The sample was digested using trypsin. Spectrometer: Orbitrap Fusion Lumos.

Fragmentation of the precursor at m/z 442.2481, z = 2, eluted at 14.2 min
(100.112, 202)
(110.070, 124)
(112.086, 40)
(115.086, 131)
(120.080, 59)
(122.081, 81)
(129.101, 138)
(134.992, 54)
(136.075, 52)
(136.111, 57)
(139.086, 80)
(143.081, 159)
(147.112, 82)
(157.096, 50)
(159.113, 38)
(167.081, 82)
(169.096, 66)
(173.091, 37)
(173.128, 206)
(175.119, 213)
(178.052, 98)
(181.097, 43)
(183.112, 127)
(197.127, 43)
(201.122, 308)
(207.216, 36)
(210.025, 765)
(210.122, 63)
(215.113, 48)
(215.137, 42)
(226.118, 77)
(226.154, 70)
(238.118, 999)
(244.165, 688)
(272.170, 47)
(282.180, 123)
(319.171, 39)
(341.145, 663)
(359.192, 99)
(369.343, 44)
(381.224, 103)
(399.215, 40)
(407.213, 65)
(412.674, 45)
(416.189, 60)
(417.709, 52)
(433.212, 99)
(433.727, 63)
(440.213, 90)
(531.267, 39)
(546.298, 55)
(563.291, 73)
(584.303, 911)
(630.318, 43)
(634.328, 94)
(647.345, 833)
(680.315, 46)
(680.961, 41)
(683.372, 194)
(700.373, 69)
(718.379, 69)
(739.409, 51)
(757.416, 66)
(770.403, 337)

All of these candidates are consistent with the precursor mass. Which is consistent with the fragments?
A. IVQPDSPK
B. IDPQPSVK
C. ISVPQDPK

Choice C (ISVPQDPK). Number of matched b and y ions: 3 for A, 2 for B and 7 for C.

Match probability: 0.99
Identified fragments: y1-H2O (129.101); y1 (147.112); a2 (173.128); b2-H2O (183.112); b2 (201.122); y2-H2O (226.154); y2 (244.165); b3-H2O (282.180); PQD internal (341.145); y3 (359.192); VPQD internal (440.213); y5 (584.303); y6 (683.372); y7 (770.403)